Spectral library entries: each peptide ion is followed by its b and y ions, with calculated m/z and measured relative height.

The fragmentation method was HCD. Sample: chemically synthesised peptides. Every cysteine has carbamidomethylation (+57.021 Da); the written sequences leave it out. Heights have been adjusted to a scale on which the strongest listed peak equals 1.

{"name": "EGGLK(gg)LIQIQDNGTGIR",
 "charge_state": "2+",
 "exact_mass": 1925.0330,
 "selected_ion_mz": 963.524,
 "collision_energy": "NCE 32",
 "ms2": [[175.119, 0.12, "y_1"], [244.093, 0.10, "b_3"], [288.203, 0.05, "y_2"], [345.224, 0.05, "y_3"], [357.177, 0.06, "b_4"], [446.272, 0.02, "y_4"], [503.294, 0.09, "y_5"], [599.315, 0.18, "b_5"], [617.337, 0.37, "y_6"], [712.399, 0.19, "b_6"], [732.363, 0.21, "y_7"], [785.439, 0.05, "y_13 2+"], [825.483, 0.11, "b_7"], [841.981, 0.02, "y_14 2+"], [860.422, 0.54, "y_8"], [953.541, 0.05, "b_8"], [973.506, 0.55, "y_9"], [1101.565, 1.00, "y_10"], [1214.649, 0.89, "y_11"], [1309.711, 0.02, "b_11"], [1327.733, 0.72, "y_12"], [1569.871, 0.09, "y_13"]]}

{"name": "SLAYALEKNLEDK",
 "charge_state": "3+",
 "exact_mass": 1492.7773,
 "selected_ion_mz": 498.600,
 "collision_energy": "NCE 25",
 "ms2": [[147.113, 0.01, "y_1"], [201.123, 0.12, "b_2"], [262.140, 0.03, "y_2"], [272.160, 0.02, "b_3"], [494.769, 0.02, "y_8 2+"], [530.288, 0.08, "y_9 2+"], [611.819, 0.15, "y_10 2+"], [618.309, 0.02, "y_5"], [647.338, 1.00, "y_11 2+"], [703.880, 0.04, "y_12 2+"], [746.404, 0.02, "y_6"], [875.447, 0.03, "y_7"], [988.531, 0.02, "y_8"], [1059.568, 0.03, "y_9"]]}

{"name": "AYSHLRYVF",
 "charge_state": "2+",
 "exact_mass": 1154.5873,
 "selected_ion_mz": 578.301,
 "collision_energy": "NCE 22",
 "ms2": [[166.086, 0.35, "y_1"], [235.108, 0.09, "b_2"], [322.140, 0.03, "b_3"], [417.735, 0.09, "y_6 2+"], [446.227, 0.30, "b_7 2+"], [459.199, 0.07, "b_4"], [461.251, 0.32, "y_7 2+"], [495.761, 1.00, "b_8 2+"], [542.782, 0.07, "y_8 2+"], [572.283, 0.11, "b_5"], [584.319, 0.12, "y_4"], [697.403, 0.18, "y_5"], [728.384, 0.07, "b_6"], [834.462, 0.07, "y_6"], [891.447, 0.06, "b_7"], [921.494, 0.24, "y_7"], [990.516, 0.12, "b_8"]]}

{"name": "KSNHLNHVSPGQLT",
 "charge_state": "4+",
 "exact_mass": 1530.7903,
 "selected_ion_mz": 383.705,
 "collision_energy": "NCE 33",
 "ms2": [[120.066, 1.00, "y_1"], [233.150, 0.09, "y_2"], [234.122, 0.10, "b_4 2+"], [339.846, 0.09, "b_9 3+"], [372.197, 0.07, "b_10 3+"], [391.204, 0.06, "b_11 3+"], [416.215, 0.43, "b_7 2+"], [465.749, 0.28, "b_8 2+"], [467.236, 0.08, "b_4"], [509.265, 0.76, "b_9 2+"], [557.791, 0.05, "b_10 2+"], [580.320, 0.06, "b_5"], [586.302, 0.23, "b_11 2+"], [650.331, 0.05, "b_12 2+"], [694.363, 0.08, "b_6"], [831.422, 0.10, "b_7"], [930.490, 0.14, "b_8"], [1017.522, 0.09, "b_9"]]}

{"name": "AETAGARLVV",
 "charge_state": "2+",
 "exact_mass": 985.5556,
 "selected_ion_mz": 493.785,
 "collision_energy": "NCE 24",
 "ms2": [[118.086, 0.22, "y_1"], [201.087, 0.76, "b_2"], [217.155, 0.09, "y_2"], [302.135, 0.28, "b_3"], [329.169, 0.03, "b_7 2+"], [343.221, 0.02, "y_7 2+"], [373.172, 0.08, "b_4"], [385.711, 0.17, "b_8 2+"], [393.745, 0.39, "y_8 2+"], [430.193, 0.02, "b_5"], [435.246, 0.22, "b_9 2+"], [458.267, 0.02, "y_9 2+"], [486.340, 0.08, "y_4"], [501.230, 0.01, "b_6"], [557.377, 0.10, "y_5"], [614.398, 0.98, "y_6"], [657.331, 0.09, "b_7"], [685.436, 0.54, "y_7"], [770.416, 0.28, "b_8"], [786.483, 1.00, "y_8"], [869.484, 0.26, "b_9"], [915.526, 0.01, "y_9"]]}

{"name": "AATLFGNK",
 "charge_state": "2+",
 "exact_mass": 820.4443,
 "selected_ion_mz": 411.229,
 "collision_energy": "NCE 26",
 "ms2": [[143.081, 0.38, "b_2"], [147.113, 0.54, "y_1"], [244.129, 0.20, "b_3"], [261.156, 0.06, "y_2"], [289.668, 0.04, "y_5 2+"], [318.177, 0.22, "y_3"], [340.192, 0.16, "y_6 2+"], [357.213, 0.02, "b_4"], [375.711, 0.03, "y_7 2+"], [465.246, 1.00, "y_4"], [504.282, 0.02, "b_5"], [561.303, 0.02, "b_6"], [578.330, 0.42, "y_5"], [679.377, 0.84, "y_6"], [750.414, 0.14, "y_7"]]}

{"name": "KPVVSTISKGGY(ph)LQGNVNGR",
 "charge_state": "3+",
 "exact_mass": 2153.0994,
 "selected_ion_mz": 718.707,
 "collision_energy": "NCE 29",
 "ms2": [[175.119, 0.06, "y_1"], [226.155, 0.19, "b_2"], [232.140, 0.07, "y_2"], [325.223, 0.08, "b_3"], [424.292, 0.22, "b_4"], [616.316, 0.54, "y_6"], [649.331, 0.17, "b_12 2+"], [671.817, 0.15, "y_12 2+"], [705.873, 0.09, "b_13 2+"], [715.333, 0.30, "y_13 2+"], [725.456, 0.19, "b_7"], [744.375, 0.36, "y_7"], [769.903, 0.06, "b_14 2+"], [771.875, 0.08, "y_14 2+"], [812.488, 0.08, "b_8"], [822.399, 0.11, "y_15 2+"], [857.459, 0.11, "y_8"], [865.915, 0.57, "y_16 2+"], [915.449, 0.43, "y_17 2+"], [964.983, 0.51, "y_18 2+"], [1013.510, 1.00, "y_19 2+"], [1214.531, 0.31, "y_11"]]}

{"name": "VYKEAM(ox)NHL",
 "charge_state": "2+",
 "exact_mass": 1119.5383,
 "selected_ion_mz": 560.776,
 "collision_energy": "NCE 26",
 "ms2": [[132.102, 0.02, "y_1"], [263.139, 0.25, "b_2"], [269.161, 0.05, "y_2"], [383.204, 0.04, "y_3"], [391.234, 0.07, "b_3"], [429.711, 1.00, "y_7 2+"], [495.229, 0.29, "b_8 2+"], [511.242, 0.72, "y_8 2+"], [520.277, 0.16, "b_4"], [530.239, 0.09, "y_4"], [601.276, 0.27, "y_5"], [730.319, 0.55, "y_6"], [858.414, 0.70, "y_7"], [1021.477, 0.09, "y_8"]]}

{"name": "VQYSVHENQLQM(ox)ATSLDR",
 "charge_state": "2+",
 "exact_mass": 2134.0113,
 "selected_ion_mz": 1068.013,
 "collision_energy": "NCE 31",
 "ms2": [[175.119, 0.56, "y_1"], [228.134, 1.00, "b_2"], [290.146, 0.15, "y_2"], [391.198, 0.21, "b_3"], [403.230, 0.08, "y_3"], [478.230, 0.18, "b_4"], [490.262, 0.20, "y_4"], [577.298, 0.13, "b_5"], [591.310, 0.28, "y_5"], [662.347, 0.26, "y_6"], [714.357, 0.28, "b_6"], [779.868, 0.66, "y_13 2+"], [809.382, 0.15, "y_7"], [843.400, 0.30, "b_7"], [872.918, 0.15, "y_15 2+"], [937.441, 0.20, "y_8"], [954.449, 0.34, "y_16 2+"], [957.442, 0.16, "b_8"], [1018.479, 0.20, "y_17 2+"], [1050.525, 0.31, "y_9"], [1085.501, 0.23, "b_9"], [1198.585, 0.11, "b_10"], [1292.626, 0.25, "y_11"], [1326.644, 0.20, "b_11"], [1421.669, 0.28, "y_12"], [1558.728, 0.31, "y_13"]]}

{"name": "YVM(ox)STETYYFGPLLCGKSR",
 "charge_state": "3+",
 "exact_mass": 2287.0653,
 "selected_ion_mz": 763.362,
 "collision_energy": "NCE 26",
 "ms2": [[263.139, 0.27, "b_2"], [410.174, 0.27, "b_3"], [465.763, 0.08, "y_8 2+"], [494.274, 0.12, "y_9 2+"], [567.808, 0.08, "y_10 2+"], [607.298, 0.08, "y_5"], [649.340, 0.12, "y_11 2+"], [720.382, 0.08, "y_6"], [730.871, 0.12, "y_12 2+"], [781.395, 0.19, "y_13 2+"], [845.917, 0.23, "y_14 2+"], [896.440, 0.27, "y_15 2+"], [930.519, 0.08, "y_8"], [939.956, 0.69, "y_16 2+"], [987.540, 0.19, "y_9"], [1013.474, 0.92, "y_17 2+"], [1013.968, 1.00, "b_17 2+"], [1134.609, 0.08, "y_10"]]}